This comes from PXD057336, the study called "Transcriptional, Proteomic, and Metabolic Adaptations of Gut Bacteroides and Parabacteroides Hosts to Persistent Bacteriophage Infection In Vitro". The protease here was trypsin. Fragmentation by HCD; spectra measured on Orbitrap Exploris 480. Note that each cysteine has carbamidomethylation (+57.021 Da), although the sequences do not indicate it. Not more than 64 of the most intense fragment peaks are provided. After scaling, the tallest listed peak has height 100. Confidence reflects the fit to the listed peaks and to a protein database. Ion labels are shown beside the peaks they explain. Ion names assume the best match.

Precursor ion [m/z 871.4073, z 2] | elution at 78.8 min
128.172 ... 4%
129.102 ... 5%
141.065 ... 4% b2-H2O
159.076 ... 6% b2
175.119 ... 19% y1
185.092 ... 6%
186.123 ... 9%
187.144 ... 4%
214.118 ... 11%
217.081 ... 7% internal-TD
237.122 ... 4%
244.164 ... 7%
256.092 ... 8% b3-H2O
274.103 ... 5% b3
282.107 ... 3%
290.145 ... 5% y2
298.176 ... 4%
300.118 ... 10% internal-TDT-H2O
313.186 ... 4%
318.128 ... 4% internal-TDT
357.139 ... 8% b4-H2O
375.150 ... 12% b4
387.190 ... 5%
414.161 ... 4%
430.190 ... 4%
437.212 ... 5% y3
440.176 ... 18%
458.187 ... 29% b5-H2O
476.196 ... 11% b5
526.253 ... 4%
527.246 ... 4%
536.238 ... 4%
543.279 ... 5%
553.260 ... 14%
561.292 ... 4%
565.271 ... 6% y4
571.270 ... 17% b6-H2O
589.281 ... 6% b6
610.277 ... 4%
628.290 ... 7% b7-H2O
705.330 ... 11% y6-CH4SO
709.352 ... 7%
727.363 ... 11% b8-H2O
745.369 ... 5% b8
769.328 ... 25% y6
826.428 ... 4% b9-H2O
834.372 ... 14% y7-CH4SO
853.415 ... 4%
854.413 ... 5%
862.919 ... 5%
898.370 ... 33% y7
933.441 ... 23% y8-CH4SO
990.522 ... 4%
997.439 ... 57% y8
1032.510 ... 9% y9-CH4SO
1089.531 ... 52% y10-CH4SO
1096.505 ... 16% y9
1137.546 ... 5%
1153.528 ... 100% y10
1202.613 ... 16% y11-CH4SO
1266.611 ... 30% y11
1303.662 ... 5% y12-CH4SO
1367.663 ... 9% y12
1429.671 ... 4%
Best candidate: GTDTTIGVVEGM(+15.99)QFDR
Confidence: high
Chemical formula: C72H116N20O28S
Calculated monoisotopic mass: 1740.7989 Da
Precursor error: +0.7 ppm
Explained intensity: 78%
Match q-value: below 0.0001
Measured neutral mass: 1740.800 Da